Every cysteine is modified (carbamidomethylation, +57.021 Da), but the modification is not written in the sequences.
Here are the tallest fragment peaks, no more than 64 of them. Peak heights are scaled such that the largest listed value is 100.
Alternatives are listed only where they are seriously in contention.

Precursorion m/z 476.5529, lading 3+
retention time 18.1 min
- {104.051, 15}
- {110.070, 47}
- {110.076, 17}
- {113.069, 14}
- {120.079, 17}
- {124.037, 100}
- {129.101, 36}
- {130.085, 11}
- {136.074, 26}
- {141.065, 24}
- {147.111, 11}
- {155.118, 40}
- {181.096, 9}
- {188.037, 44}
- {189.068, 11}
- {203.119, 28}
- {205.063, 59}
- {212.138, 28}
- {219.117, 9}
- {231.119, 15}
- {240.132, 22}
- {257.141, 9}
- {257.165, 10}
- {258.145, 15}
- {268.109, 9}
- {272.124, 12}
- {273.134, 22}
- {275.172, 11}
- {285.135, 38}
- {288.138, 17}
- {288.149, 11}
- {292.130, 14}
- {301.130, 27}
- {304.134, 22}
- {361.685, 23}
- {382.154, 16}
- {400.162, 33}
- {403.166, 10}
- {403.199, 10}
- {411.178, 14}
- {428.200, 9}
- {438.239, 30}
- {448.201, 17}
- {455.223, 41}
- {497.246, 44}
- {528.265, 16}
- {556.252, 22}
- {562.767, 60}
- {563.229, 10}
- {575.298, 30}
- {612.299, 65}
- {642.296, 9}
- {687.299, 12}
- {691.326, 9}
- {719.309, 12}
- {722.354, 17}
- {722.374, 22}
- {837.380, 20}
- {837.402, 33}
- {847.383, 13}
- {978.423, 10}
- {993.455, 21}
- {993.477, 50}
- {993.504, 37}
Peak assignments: 104.05 = M immonium, 110.07 = H immonium, 120.08 = F immonium, 129.10 = y1-18, 130.09 = y1-17, 136.07 = Y immonium, 141.07 = b2-64, 147.11 = y1, 205.06 = b2, 258.15 = y2-17, 272.12 = int. GVD, 275.17 = y2, 288.14 = int. VMG, 288.15 = y4(2+), 304.13 = b3, 361.69 = y5(2+), 400.16 = int. DFH, 403.17 = int. MGVD, 428.20 = b5-64, 438.24 = y3, 448.20 = int. FHY, 455.22 = precursor-64(3+), 497.25 = y8(2+), 562.77 = y9(2+), 563.23 = int. DFHY, 575.30 = y4, 612.30 = y10(2+), 642.30 = b7-64, 722.35 = y5, 837.38 = y6, 993.48 = y8
Proposed sequence: GM[Oxidation]VMGVDFHYQK
Confidence: 99%
Formula: C63H94N16O18S2
Monoisotopic mass: 1426.6373 Da
Explained intensity: 53%
Measured neutral mass: 1426.637 Da
Stretches of unproven order: G1-M2, G5-V6

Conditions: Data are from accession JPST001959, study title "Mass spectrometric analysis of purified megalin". The sample material stems from Rattus rattus. Purified rat megalin preparation analysed by LC-MS/MS on a TripleTOF 5600. The sample: extract: purified megalin with co-purified proteins. Cleaved with trypsin. Instrument used: TripleTOF 5600.